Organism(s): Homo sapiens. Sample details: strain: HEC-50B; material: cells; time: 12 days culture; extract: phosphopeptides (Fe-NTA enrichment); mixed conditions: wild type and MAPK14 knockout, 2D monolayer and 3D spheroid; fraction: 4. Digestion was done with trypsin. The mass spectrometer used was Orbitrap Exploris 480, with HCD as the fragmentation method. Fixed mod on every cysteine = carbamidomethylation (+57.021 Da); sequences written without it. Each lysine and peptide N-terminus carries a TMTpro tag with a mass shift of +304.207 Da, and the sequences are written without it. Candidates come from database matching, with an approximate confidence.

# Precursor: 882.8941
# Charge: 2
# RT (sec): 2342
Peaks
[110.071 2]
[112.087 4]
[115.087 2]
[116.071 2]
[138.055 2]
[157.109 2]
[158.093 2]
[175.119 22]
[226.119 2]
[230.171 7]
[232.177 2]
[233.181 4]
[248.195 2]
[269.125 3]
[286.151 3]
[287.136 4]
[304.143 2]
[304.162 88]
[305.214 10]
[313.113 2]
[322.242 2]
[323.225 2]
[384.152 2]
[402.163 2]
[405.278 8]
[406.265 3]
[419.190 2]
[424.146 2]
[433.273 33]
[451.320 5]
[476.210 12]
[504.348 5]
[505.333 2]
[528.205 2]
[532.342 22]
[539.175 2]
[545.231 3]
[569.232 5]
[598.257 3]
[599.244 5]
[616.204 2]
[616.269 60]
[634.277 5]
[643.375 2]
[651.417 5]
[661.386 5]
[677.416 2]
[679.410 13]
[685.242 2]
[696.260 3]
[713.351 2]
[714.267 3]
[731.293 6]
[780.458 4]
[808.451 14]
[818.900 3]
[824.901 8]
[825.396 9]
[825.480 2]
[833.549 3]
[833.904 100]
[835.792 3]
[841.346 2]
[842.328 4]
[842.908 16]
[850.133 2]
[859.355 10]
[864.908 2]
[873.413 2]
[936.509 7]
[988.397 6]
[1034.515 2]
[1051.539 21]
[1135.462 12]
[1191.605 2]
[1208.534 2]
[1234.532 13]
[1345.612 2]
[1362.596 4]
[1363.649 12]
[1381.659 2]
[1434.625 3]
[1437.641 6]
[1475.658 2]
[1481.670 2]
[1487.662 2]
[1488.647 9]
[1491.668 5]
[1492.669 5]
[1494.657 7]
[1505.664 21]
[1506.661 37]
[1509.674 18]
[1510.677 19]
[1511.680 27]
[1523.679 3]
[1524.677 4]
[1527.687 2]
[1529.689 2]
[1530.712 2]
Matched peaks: 175.119: y1 +R, 304.162: y2 +E, 419.190: y3 +D, 476.210: y4 +G, 433.273: b1 +Q, 532.342: b2 +V, 679.410: b3 +F, 808.451: b4 +E, 936.509: b5 +Q, 1051.539: b6 +D, 157.109: y1-18, 158.093: y1-17, 286.151: y2-18, 287.136: y2-17, 402.163: y3-17, 545.231: y5-98, 616.269: y6-98, 731.293: y7-98, 859.355: y8-98, 988.397: y9-98, 1135.462: y10-98, 1234.532: y11-98, 1034.515: b6-17, 1191.605: b8-98, 1363.649: b10-98, 405.278: a1, 504.348: a2, 651.417: a3, 780.458: a4, 833.904: p-98^2+, 112.087: imm. R-17, 305.214: intact tag
Possible sequences:
#1 QVFEQDAS[Phospho]GDER [very strong, 99%]
Mods: phosphorylation on S8 | Molecular formula: C64[13C]7H111N18[15N]2O30P | Theoretical neutral mass: 1763.7688 Da | Backbone bonds with an ion: 10 of 11 | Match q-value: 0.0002 | Source protein: Dedicator of cytokinesis protein 6 (DOCK6, Q96HP0) | Neutral mass: 1763.774 Da | Order not shown by the fragments: A7-S8